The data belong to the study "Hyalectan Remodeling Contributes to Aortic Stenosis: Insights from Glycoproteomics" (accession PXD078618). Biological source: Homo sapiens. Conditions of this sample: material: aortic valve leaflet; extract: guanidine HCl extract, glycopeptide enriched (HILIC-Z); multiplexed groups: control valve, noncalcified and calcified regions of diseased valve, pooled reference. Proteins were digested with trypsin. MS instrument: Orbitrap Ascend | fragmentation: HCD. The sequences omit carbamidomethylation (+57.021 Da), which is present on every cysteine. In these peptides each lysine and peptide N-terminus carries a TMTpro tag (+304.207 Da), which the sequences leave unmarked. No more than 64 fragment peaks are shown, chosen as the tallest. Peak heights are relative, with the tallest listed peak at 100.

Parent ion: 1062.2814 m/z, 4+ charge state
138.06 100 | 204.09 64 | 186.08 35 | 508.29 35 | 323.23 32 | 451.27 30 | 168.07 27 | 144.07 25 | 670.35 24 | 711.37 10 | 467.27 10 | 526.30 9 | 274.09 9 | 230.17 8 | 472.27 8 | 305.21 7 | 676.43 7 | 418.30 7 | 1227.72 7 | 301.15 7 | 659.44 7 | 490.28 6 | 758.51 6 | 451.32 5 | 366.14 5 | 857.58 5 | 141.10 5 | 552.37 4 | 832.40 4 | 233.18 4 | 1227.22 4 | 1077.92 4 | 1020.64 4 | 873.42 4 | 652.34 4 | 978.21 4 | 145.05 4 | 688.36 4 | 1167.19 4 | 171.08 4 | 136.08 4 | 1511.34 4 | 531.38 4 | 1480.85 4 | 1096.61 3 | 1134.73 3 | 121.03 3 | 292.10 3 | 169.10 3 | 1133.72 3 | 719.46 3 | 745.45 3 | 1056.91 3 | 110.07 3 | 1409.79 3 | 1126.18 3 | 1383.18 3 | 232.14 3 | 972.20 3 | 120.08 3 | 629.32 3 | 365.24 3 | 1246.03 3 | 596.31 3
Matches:
#1 LLQVVYLHSNN[Glycan:HexNAc6Hex3NeuAc1]ITK (prob. 0.90)
Formula: C168[13C]14H299N29[15N]4O80
Error: +6.4 ppm
Matched intensity: 55%
Bonds covered: 9 of 13
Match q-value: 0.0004
Source protein: Biglycan (BGN, P21810)
Position in protein: 301-314
Species: Homo sapiens
Residues whose order the peaks leave open: H8-I12
Ion assignments:
138.06 100 [HexNAc fragment] | 204.09 64 [HexNAc] | 186.08 35 [HexNAc-H2O] | 508.29 35 [unassigned] | 323.23 32 [unassigned] | 451.27 30 [unassigned] | 168.07 27 [HexNAc-2H2O] | 144.07 25 [HexNAc fragment] | 670.35 24 [unassigned] | 711.37 10 [unassigned] | 467.27 10 [unassigned] | 526.30 9 [unassigned] | 274.09 9 [NeuAc-H2O] | 230.17 8 [unassigned] | 472.27 8 [unassigned] | 305.21 7 [tag ion] | 676.43 7 [unassigned] | 418.30 7 [b1] | 1227.72 7 [Y1^2+ M+1] | 301.15 7 [unassigned] | 659.44 7 [b3] | 490.28 6 [unassigned] | 758.51 6 [b4] | 451.32 5 [y1] | 366.14 5 [HexHexNAc] | 857.58 5 [b5] | 141.10 5 [unassigned] | 552.37 4 [y2] | 832.40 4 [unassigned] | 233.18 4 [unassigned] | 1227.22 4 [Y1^2+] | 1077.92 4 [unassigned] | 1020.64 4 [b6] | 873.42 4 [unassigned] | 652.34 4 [unassigned] | 978.21 4 [unassigned] | 145.05 4 [unassigned] | 688.36 4 [unassigned] | 1167.19 4 [unassigned] | 171.08 4 [unassigned] | 136.08 4 [Imm-Y] | 1511.34 4 [unassigned] | 531.38 4 [b2] | 1480.85 4 [unassigned] | 1096.61 3 [unassigned] | 1134.73 3 [b7 M+1] | 121.03 3 [unassigned] | 292.10 3 [NeuAc] | 169.10 3 [unassigned] | 1133.72 3 [b7] | 719.46 3 [unassigned] | 745.45 3 [unassigned] | 1056.91 3 [unassigned] | 110.07 3 [Imm-H] | 1409.79 3 [Y3^2+] | 1126.18 3 [unassigned] | 1383.18 3 [unassigned] | 232.14 3 [unassigned] | 972.20 3 [unassigned] | 120.08 3 [unassigned] | 629.32 3 [unassigned] | 365.24 3 [unassigned] | 1246.03 3 [unassigned] | 596.31 3 [unassigned]